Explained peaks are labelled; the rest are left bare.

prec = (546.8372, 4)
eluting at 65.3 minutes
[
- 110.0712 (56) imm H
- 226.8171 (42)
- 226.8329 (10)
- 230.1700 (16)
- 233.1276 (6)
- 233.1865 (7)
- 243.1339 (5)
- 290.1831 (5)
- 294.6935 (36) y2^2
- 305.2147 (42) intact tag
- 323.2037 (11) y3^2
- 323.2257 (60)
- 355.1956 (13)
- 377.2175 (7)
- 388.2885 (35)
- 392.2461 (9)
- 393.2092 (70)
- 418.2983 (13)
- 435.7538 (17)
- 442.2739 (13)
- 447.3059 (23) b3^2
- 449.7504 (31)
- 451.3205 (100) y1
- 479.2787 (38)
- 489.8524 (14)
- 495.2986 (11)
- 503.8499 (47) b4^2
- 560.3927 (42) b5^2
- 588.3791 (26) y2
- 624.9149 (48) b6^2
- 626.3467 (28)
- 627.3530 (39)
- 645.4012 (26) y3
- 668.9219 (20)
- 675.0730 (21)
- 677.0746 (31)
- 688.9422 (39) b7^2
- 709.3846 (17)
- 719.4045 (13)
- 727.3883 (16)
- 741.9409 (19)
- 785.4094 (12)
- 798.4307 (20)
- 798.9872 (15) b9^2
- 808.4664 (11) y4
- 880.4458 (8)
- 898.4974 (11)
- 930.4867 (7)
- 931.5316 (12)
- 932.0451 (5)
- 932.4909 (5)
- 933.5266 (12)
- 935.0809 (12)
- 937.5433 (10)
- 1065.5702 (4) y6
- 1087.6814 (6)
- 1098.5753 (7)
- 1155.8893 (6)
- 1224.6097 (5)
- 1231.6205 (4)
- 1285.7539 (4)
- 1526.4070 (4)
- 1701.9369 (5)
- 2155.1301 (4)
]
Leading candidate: (tmtpro)-VK(tmtpro)GILEQYGHK(tmtpro)
Match probability: 99%
Calculated mass: 2183.3248 Da | Precursor mass error: -2.3 ppm | Backbone bonds with an ion: 8 of 10 | Measured neutral mass: 2183.320 Da | Order not fixed by the main ion series: V1-G3

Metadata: Proteolysis was carried out with trypsin. The spectra were recorded on Orbitrap Fusion Lumos.